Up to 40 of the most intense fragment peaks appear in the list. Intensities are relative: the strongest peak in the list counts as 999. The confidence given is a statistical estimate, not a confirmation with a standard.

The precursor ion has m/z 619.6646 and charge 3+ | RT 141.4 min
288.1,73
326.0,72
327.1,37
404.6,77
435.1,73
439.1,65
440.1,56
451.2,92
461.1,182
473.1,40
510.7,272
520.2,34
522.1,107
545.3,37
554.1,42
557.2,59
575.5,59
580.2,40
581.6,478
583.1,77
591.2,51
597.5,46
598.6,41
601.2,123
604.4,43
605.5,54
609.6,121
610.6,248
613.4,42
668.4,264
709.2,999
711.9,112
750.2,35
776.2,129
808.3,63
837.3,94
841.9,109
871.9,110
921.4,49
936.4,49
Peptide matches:
#1 [+304.2071]-QM[+15.9949]DIIVSEVSM[+15.9949]IR 99%
Mods: a TMTpro tag on the N-terminus, oxidation on M2 and oxidation on M11
Formula: C72[13C]7H138N18[15N]2O26S2
Monoisotopic mass: 1855.9708 Da
Precursor error: +0.6 ppm
Explained intensity: 46%
Bonds covered: 10 of 12
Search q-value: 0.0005
Order not shown by the fragments: Q1-M2, E8-V9
Annotation:
288.1,73 "y2"
326.0,72 "unknown"
327.1,37 "unknown"
404.6,77 "unknown"
435.1,73 "y3"
439.1,65 "unknown"
440.1,56 "unknown"
451.2,92 "unknown"
461.1,182 "b5^2"
473.1,40 "unknown"
510.7,272 "b6^2"
520.2,34 "unknown"
522.1,107 "y4"
545.3,37 "unknown"
554.1,42 "b7^2"
557.2,59 "unknown"
575.5,59 "unknown"
580.2,40 "b2"
581.6,478 "y10^2"
583.1,77 "unknown"
591.2,51 "unknown"
597.5,46 "unknown"
598.6,41 "unknown"
601.2,123 "unknown"
604.4,43 "unknown"
605.5,54 "unknown"
609.6,121 "unknown"
610.6,248 "unknown"
613.4,42 "unknown"
668.4,264 "b9^2"
709.2,999 "unknown"
711.9,112 "b10^2"
750.2,35 "y6"
776.2,129 "b11-18^2"
808.3,63 "b4"
837.3,94 "y7"
841.9,109 "b12^2"
871.9,110 "unknown"
921.4,49 "b5"
936.4,49 "y8"

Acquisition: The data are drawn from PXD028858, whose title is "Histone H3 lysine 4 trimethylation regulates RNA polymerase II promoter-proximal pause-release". The sample is from Mus musculus. Sample conditions: strain: E14 embryonic stem cells, DPY30-mAID; material: cells; extract: immunoprecipitate; mixed conditions: vehicle (DMSO) 0 h and auxin 8 h; anti-RNA polymerase II and IgG control pull-downs. Enzyme used for proteolysis: trypsin. Acquisition details: instrument Orbitrap Fusion Lumos, fragmentation CID. Fragments were measured at unit resolution, so match them within 0.5 m/z.